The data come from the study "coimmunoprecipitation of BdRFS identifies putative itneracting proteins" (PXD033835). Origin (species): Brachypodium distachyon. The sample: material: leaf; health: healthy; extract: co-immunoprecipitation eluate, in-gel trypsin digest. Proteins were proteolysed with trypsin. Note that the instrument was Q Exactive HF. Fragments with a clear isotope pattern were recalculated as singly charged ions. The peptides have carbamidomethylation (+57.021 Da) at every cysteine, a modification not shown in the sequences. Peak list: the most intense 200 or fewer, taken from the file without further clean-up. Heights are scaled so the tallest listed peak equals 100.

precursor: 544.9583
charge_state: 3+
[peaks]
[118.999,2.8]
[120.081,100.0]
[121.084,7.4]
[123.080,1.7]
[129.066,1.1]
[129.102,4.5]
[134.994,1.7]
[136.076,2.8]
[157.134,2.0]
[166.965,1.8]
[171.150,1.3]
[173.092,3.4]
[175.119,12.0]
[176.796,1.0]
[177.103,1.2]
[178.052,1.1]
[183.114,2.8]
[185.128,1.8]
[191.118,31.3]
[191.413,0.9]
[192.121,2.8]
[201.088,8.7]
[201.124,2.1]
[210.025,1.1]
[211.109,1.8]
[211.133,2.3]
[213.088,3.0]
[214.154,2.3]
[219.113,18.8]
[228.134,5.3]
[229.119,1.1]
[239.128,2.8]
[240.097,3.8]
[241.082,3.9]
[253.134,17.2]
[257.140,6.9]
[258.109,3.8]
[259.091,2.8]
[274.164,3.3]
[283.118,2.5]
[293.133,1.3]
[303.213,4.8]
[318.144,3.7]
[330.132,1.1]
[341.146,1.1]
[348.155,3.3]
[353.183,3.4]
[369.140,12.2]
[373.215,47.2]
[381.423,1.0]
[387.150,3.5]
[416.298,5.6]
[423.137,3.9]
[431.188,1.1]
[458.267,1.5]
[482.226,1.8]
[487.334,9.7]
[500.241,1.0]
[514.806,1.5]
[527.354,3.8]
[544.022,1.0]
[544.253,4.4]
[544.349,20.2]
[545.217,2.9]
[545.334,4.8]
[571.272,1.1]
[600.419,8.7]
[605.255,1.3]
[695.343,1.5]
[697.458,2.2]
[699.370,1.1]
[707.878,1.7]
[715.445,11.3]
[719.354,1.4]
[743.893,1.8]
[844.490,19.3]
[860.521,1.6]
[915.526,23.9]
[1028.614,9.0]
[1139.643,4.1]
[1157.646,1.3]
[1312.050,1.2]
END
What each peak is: [(175.119, "y1"), (303.213, "y2"), (416.298, "y3"), (487.334, "y4"), (600.419, "y5"), (715.445, "y6"), (844.490, "y7"), (915.526, "y8"), (458.267, "y8++"), (1028.614, "y9"), (514.806, "y9++"), (707.878, "y12++"), (219.113, "b2"), (348.155, "b3"), (605.255, "b5"), (1139.643, "y10-NH3"), (699.370, "y12-NH3++"), (191.118, "a2"), (157.134, "internal-LA-CO"), (173.092, "internal-AE-CO"), (185.128, "internal-LA"), (201.088, "internal-AE"), (201.124, "internal-DL-CO"), (229.119, "internal-DL"), (240.097, "internal-EQ-H2O"), (241.082, "internal-EE-H2O"), (258.109, "internal-EQ"), (259.091, "internal-EE"), (330.132, "internal-AEE"), (369.140, "internal-EEQ-H2O"), (387.150, "internal-EEQ"), (120.081, "imm. F"), (121.084, "imm. F iso1"), (192.121, "a2 iso1")]
Possible sequences:
* FAEEQLAEDLALKR, 99%
Elemental formula: C72H117N19O24
Calculated mass: 1631.8519 Da
Precursor mass error: +0.7 ppm
Explained intensity: 64%
Backbone bonds with an ion: 11 of 13
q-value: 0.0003
Protein: V-type proton ATPase subunit D (LOC100824871, I1J2G8)
Residues: 234-247
Protein's organism: Brachypodium distachyon
Order not fixed by the main ion series: F1-A2, E4-Q5